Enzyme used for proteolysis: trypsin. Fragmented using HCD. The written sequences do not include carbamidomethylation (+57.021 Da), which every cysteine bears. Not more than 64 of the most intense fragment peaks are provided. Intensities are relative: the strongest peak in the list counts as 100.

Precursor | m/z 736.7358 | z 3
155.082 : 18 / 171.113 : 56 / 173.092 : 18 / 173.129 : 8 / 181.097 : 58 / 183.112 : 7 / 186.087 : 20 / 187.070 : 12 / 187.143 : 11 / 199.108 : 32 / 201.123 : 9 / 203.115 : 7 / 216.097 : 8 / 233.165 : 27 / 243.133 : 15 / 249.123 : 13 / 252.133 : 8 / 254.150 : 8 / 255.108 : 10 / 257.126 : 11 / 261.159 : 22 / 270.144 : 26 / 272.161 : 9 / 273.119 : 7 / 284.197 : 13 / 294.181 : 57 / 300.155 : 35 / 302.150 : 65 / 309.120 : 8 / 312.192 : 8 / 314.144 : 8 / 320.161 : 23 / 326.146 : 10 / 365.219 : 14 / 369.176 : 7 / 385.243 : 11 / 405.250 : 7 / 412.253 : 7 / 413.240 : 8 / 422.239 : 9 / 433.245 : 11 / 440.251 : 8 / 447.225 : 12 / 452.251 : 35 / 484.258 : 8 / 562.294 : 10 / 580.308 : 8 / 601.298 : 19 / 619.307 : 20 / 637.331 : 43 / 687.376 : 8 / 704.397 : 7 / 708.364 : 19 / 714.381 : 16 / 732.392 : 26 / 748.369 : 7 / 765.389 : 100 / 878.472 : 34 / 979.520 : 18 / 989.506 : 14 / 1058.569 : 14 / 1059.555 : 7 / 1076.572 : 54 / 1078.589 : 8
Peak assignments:
294.181 y2+
365.219 y3+
183.112 y3++
452.251 y4+
580.308 y5+
637.331 y6+
708.364 y7+
765.389 y8+
878.472 y9+
979.520 y10+
1076.572 y11+
173.092 b2+
320.161 b3+
433.245 b4+
619.307 b6+
732.392 b7+
748.369 y8-NH3+
1058.569 y11-H2O+
1059.555 y11-NH3+
155.082 b2-H2O+
302.150 b3-H2O+
601.298 b6-H2O+
714.381 b7-H2O+
405.250 a4+
704.397 a7+
171.113 int. GI
173.129 int. IS-CO
181.097 int. PT-H2O
186.087 int. GQ
187.070 int. EG
199.108 int. PT
201.123 int. IS
216.097 int. QS
233.165 int. FL-CO
243.133 int. LE
249.123 int. TF
254.150 int. TLG-H2O
255.108 int. GQS-H2O
257.126 int. AGQ
261.159 int. FL
272.161 int. TLG
273.119 int. GQS
284.197 int. GII
300.155 int. LEG
312.192 int. LPT
314.144 int. GAGQ
413.240 int. LEGI
440.251 int. PTLGA
447.225 int. FLEG
Proposed peptides:
1. ATFLEGIISSLPTLGAGQSAFK: 99%
Elemental formula: C101H162N24O31; Theoretical neutral mass: 2207.1838 Da; Error: +0.8 ppm; Matched intensity: 87%; Bonds covered: 15 of 21; Order not shown by the fragments: A1-T2, E5-G6, I8-L11, F21-K22